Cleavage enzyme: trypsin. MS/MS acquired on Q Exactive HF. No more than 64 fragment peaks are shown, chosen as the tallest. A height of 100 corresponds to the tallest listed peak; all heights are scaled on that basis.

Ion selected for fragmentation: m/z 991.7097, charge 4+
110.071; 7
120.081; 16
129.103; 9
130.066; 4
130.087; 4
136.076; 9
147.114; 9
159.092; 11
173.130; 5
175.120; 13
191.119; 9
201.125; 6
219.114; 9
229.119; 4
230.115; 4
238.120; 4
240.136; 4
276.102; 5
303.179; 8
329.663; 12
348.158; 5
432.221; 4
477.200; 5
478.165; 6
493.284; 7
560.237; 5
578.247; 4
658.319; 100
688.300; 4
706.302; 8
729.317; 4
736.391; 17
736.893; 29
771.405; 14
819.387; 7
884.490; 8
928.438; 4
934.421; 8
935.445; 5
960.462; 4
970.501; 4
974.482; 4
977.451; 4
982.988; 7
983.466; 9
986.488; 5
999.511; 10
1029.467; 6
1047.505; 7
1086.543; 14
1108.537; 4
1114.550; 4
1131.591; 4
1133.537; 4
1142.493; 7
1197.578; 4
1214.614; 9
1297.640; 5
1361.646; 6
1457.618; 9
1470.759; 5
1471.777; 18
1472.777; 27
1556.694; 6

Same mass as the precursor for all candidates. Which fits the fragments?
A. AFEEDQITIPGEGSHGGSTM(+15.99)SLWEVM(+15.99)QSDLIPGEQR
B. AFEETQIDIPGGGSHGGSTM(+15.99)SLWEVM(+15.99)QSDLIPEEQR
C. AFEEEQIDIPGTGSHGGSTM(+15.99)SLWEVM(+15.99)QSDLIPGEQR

Which one? B, AFEETQIDIPGGGSHGGSTM(+15.99)SLWEVM(+15.99)QSDLIPEEQR.

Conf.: confident, 98%
Interpreted peaks: immonium H (110.071) | immonium F (120.081) | immonium W (159.092) | internal SL-CO (173.130) | y1 (175.120) | a2 (191.119) | internal SL (201.125) | b2 (219.114) | internal ID (229.119) | internal TQ (230.115) | internal M(+15.99)Q (276.102) | y2 (303.179) | y5^2 (329.663) | b3 (348.158) | y3 (432.221) | b4 (477.200) | internal M(+15.99)QSD (478.165) | b5-H2O (560.237) | b5 (578.247) | y5 (658.319) | b6-H2O (688.300) | b6 (706.302) | y6 (771.405) | b7 (819.387) | y7 (884.490) | b8 (934.421) | y8 (999.511) | b9 (1047.505) | y9 (1086.543) | y10-NH3 (1197.578) | y10 (1214.614) | y11-CH4SO (1297.640) | y11 (1361.646)